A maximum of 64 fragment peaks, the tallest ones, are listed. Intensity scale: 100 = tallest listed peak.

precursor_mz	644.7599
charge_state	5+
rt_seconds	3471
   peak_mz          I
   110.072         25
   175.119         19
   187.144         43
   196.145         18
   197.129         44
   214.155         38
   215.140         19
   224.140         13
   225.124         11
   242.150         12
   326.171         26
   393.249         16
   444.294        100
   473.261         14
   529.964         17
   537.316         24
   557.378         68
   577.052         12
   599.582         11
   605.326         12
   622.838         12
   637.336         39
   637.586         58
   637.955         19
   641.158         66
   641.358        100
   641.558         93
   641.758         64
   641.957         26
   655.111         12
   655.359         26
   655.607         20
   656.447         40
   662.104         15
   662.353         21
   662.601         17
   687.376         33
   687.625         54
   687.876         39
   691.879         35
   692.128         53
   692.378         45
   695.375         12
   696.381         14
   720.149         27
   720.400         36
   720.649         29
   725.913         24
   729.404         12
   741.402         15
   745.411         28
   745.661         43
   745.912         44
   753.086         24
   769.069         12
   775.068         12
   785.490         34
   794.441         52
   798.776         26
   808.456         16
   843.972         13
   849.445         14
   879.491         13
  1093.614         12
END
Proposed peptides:
#1 QLTLEQLHAVEISAVHSRDHGLEVLGLVR (high, 99%)
PTMs: none
Bond coverage: 14 of 28
Species: Homo sapiens
Marked peaks: 110.072 = imm H; 175.119 = y1; 187.144 = int(LT-CO); 197.129 = int(LT-H2O); 214.155 = a2; 215.140 = int(LT); 224.140 = b2-H2O; 225.124 = b2-NH3; 242.150 = b2; 326.171 = b3-NH3; 393.249 = y7^2; 444.294 = y4; 473.261 = b8-H2O^2; 529.964 = y14^3; 557.378 = y5; 622.838 = b11-H2O^2; 641.158 = p-H2O^5; 641.358 = p-NH3^5; 641.558 = p-NH3^5 13C; 641.758 = p-NH3^5 13C2; 641.957 = p-NH3^5 13C3; 656.447 = y6; 695.375 = b6-H2O; 696.381 = y19^3; 725.913 = y13^2; 729.404 = y20^3; 753.086 = y21^3; 785.490 = y7; 794.441 = y14^2; 798.776 = y22^3; 808.456 = b7-H2O; 843.972 = y15^2; 879.491 = y16^2; 1093.614 = y20^2

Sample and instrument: The analysed material came from Homo sapiens. Protease for the digest: trypsin. These are HCD spectra.